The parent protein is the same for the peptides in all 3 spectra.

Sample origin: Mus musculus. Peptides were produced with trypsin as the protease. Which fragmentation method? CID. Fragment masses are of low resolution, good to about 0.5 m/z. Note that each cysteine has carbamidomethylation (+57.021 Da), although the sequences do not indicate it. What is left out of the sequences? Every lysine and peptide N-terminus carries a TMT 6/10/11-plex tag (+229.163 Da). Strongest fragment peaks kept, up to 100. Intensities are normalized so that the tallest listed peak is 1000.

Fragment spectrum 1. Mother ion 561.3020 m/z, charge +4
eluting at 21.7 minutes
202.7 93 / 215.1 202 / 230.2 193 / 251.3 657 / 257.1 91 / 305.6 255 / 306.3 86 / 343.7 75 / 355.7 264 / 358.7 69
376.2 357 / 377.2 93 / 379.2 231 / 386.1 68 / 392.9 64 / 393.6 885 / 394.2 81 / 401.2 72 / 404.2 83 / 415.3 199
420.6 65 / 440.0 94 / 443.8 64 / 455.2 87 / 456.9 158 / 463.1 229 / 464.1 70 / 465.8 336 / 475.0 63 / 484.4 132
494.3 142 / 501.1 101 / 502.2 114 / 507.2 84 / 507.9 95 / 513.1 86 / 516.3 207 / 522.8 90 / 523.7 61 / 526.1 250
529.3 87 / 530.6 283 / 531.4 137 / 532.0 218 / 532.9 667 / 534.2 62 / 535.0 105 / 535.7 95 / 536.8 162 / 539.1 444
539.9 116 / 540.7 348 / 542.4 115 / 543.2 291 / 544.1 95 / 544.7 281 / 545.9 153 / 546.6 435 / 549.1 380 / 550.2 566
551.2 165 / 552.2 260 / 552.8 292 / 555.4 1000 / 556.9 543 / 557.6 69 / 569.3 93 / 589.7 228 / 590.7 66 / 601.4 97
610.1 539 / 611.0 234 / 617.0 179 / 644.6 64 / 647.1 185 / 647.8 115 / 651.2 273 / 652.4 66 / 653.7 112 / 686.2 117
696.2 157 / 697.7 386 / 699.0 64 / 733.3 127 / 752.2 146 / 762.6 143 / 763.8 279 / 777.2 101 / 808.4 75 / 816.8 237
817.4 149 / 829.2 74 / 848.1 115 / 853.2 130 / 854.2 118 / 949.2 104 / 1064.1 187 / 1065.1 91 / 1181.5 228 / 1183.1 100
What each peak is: y1 +K at 376.2, y3 +PH at 610.1, y8 2+ at 697.7, y8 3+ at 465.8, b3 +NSA at 502.2, b8 2+ at 532.9, b3-H2O or y4 2+ at 484.4, p-H2O 4+ at 556.9, y1 isotope at 377.2, y3 isotope at 611.0
Leading candidate: NSADCATDNPKPHK
Match confidence: firm, 99%
Not ruled out: none close

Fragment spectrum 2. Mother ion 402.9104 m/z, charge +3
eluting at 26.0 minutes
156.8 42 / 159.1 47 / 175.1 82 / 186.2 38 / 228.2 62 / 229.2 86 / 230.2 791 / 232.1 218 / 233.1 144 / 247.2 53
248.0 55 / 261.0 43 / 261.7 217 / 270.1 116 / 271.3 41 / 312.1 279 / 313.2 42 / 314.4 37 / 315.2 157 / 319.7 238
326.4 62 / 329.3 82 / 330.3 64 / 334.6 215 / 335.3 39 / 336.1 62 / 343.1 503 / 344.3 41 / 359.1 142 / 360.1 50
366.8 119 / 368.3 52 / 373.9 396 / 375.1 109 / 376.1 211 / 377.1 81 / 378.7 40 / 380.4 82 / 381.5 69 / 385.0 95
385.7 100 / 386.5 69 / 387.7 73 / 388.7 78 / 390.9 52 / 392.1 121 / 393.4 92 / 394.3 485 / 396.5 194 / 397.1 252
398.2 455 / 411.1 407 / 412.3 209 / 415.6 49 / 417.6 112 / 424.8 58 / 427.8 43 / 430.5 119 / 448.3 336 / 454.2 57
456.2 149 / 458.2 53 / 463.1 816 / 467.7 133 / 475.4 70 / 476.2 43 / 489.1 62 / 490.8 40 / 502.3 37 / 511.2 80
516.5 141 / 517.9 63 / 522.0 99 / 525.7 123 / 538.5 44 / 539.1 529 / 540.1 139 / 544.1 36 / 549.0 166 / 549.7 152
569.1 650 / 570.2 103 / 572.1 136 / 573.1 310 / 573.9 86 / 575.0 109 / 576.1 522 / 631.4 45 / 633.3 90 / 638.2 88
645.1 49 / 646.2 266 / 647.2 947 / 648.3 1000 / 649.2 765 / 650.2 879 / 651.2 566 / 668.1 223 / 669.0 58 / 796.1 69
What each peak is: y1 +R at 175.1, y2 +H at 312.1, y3 +V at 411.1, y4 +Q at 539.1, y4 2+ at 270.1, y5 +V at 638.2, y5 2+ at 319.7, y6 2+ +L at 376.1, y7 2+ +P at 424.8, b1 +E at 359.1, b2 +P at 456.2, b3 +L at 569.1, b4 +V at 668.1, b4 2+ at 334.6, b6 2+ +QV at 448.3, b1 isotope at 360.1, y4 isotope at 540.1, b3 isotope at 570.2, b4 isotope at 669.0
Leading candidate: EPLVQVHR
Match confidence: firm, 99%
Not ruled out: none close

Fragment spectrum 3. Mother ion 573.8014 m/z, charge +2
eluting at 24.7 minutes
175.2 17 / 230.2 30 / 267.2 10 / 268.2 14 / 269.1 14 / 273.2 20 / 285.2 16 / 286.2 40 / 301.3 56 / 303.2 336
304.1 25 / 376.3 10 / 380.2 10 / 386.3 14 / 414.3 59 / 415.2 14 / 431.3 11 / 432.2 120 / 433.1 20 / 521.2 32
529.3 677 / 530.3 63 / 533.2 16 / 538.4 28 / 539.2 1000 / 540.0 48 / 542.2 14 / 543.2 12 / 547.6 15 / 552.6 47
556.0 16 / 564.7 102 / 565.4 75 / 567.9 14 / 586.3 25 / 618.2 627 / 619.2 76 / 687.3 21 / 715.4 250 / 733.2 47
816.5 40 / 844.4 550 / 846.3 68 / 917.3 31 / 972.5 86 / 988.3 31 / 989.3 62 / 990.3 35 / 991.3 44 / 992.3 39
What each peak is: y2 +QR at 303.2, y3 +E at 432.2, y5 +GE at 618.2, y6 +D at 733.2, y7 +I at 846.3, b1 +A at 301.3, b2 +I at 414.3, b3 +D at 529.3, b4 +G at 586.3, b5 +E at 715.4, b6 +E at 844.4, b7 +Q at 972.5, y2-NH3 at 286.2, a1 at 273.2, a5 at 687.3, a6 at 816.5, p-H2O 2+ at 564.7, y3 isotope at 433.1, b3 isotope at 530.3, y5 isotope at 619.2
Leading candidate: AIDGEEQR
Match confidence: firm, 99%
Not ruled out: none close

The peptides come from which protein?
Transcriptional regulator ATRX (Atrx, Q61687).